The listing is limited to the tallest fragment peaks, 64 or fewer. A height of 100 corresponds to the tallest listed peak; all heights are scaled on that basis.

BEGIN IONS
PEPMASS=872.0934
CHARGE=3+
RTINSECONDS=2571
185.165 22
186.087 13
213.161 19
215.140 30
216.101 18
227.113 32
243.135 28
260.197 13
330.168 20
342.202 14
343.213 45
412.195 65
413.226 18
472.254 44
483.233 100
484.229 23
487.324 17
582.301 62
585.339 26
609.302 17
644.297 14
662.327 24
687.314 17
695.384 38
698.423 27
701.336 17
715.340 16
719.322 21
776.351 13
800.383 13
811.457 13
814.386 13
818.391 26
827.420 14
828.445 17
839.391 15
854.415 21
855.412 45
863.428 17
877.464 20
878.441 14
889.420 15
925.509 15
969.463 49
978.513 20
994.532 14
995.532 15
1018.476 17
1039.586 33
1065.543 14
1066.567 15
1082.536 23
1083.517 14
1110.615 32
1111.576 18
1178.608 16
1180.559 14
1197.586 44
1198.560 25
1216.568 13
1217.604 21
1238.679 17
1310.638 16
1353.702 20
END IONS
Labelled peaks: 227.113 y2; 412.195 y4; 483.233 y5; 582.301 y6; 695.384 y7; 855.412 y8; 969.463 y9; 1082.536 y10; 1197.586 y11; 1310.638 y12; 863.428 y16++; 243.135 b2; 330.168 b3; 719.322 b7; 818.391 b8; 889.420 b9; 1018.476 b10; 1180.559 y11-NH3; 854.415 y16-H2O++; 800.383 b8-H2O; 215.140 a2; 185.165 int(LV-CO); 186.087 int(GQ); 213.161 int(LV); 342.202 int(LDL)
First choice: IESSSSQVAEGQTLDLNC[+57.0215]LVAGQAH
Estimated probability: 99%
Modified residues: carbamidomethylation on C18; Elemental formula: C107H176N32O42S; Bond coverage: 16 of 24; From protein: Basement membrane-specific heparan sulfate proteoglycan core protein (HSPG2, P98160); Location: 2441-2465; Species: Homo sapiens; Neutral mass: 2613.258 Da; Peptide ends: one end was not made by the enzyme

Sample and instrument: Species sampled: Homo sapiens. Recorded for this sample: material: kidney biopsy, formalin-fixed paraffin-embedded; clinical group: focal segmental glomerulosclerosis (children). For digestion, trypsin was used. Mass spectrometer: Q Exactive HF. Fragmentation method: HCD.